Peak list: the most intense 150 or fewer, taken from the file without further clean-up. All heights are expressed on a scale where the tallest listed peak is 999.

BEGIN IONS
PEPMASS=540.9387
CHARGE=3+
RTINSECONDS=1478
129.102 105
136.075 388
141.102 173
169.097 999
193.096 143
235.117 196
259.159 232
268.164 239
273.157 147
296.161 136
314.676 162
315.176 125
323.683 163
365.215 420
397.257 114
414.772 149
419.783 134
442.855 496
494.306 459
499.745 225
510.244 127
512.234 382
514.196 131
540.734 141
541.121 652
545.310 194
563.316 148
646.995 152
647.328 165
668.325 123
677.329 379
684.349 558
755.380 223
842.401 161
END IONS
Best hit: PAVPPTTDSASCPHLK
Certainty: 99%
Modifications: none | Monoisotopic mass: 1619.7977 Da | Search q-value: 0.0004 | Measured neutral mass: 1619.794 Da | Order not shown by the fragments: P1-A2, P5-T6, T7-D8, S11-C12, H14-K16
Peaks accounted for: 129.102 y1-H2O | 141.102 a2 | 169.097 b2 | 235.117 int. PH | 268.164 b3 | 296.161 int. PPT | 365.215 b4 | 397.257 y3 | 494.306 y4 | 512.234 int. PPTTD | 545.310 b6-H2O | 563.316 b6 | 668.325 y13-H2O++ | 677.329 y13++ | 684.349 y6 | 755.380 y7 | 842.401 y8

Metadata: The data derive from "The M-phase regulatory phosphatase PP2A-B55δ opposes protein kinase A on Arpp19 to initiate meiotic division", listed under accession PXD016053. In terms of species, the sample is from Xenopus laevis. Digested with trypsin. Recorded on Q Exactive Plus.